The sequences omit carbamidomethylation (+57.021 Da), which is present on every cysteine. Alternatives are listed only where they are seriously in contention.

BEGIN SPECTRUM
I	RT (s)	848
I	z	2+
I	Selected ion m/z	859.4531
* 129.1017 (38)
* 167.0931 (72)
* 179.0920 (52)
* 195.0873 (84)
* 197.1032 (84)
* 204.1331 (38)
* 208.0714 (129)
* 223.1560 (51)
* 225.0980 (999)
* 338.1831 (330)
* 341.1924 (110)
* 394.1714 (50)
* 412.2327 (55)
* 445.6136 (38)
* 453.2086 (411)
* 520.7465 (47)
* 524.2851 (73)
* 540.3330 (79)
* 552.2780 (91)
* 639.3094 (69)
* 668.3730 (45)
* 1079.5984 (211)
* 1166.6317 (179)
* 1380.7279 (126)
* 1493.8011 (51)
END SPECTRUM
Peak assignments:
- 204.1331: y2
- 341.1924: y3
- 412.2327: y4
- 540.3330: y5
- 1079.5984: y11
- 1166.6317: y12
- 1380.7279: y14
- 1493.8011: y15
- 225.0980: b2
- 338.1831: b3
- 453.2086: b4
- 552.2780: b5
- 639.3094: b6
- 129.1017: y1-H2O
- 197.1032: a2
- 524.2851: a5
- 167.0931: internal-HG-CO
- 195.0873: internal-HG
Ranked matches:
#1 SHIDVSPGSAQVKAHGK - 0.99
Elemental formula: C73H120N24O24; Calculated monoisotopic mass: 1716.8907 Da; Precursor mass error: +0.5 ppm; Explained intensity: 88%; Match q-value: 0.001; Cleavage: one end was not made by the enzyme; Order not shown by the fragments: S1-H2, P7-V12, G16-K17

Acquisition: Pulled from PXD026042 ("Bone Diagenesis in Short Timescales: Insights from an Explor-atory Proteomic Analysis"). The sample was obtained from Rattus rattus. Exploratory bottom-up proteomics of rat limb bones to see how post-mortem conditions affect bone protein decay over short forensic timescales. Whole carcasses and excised fleshed limbs were exposed on a plastic surface, and defleshed bones were buried in soil. Samples were retrieved at intervals over 28 weeks, with 0-week controls. Experimental condition: material: limb bone; extract: acid-insoluble guanidine hydrochloride extract. Peptides were generated by digestion with trypsin. Mass spectrometer used: Q Exactive HF.